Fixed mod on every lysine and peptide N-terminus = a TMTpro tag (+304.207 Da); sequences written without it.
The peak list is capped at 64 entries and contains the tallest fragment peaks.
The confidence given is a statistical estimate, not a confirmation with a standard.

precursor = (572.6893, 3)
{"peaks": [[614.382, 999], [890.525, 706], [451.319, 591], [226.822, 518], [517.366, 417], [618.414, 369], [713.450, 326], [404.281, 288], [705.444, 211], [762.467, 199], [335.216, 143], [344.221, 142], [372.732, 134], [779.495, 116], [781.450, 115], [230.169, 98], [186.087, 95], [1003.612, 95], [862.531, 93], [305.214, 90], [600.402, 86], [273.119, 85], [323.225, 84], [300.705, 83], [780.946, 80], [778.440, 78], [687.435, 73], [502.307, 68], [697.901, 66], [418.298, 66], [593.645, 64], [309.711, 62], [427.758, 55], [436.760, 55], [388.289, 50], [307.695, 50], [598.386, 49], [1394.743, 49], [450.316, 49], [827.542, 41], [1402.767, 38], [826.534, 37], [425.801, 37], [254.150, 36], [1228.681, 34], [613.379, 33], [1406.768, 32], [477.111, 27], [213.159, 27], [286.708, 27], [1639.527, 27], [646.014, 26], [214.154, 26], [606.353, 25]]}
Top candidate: VITSGQLVYK
Reliability: 99%
Modifications: only the fixed ones | Molecular formula: C67[13C]14H136N14[15N]4O21 | Mass error: -1.0 ppm | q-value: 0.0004 | Order taken from the database: none
Annotation: y1 451.319; y2 614.382; y2 2+ 307.695; y3 713.450; y4 826.534; b1 404.281; b2 517.366; b3 618.414; b4 705.444; b5 762.467; b6 890.525; b7 1003.612; b3-H2O 600.402; b4-H2O 687.435; a6 862.531; internal-GQ 186.087; internal-LV 213.159; internal-SGQ 273.119; intact tag 305.214

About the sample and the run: Proteolytic enzyme: trypsin. The mass spectrometer was Orbitrap Fusion Lumos.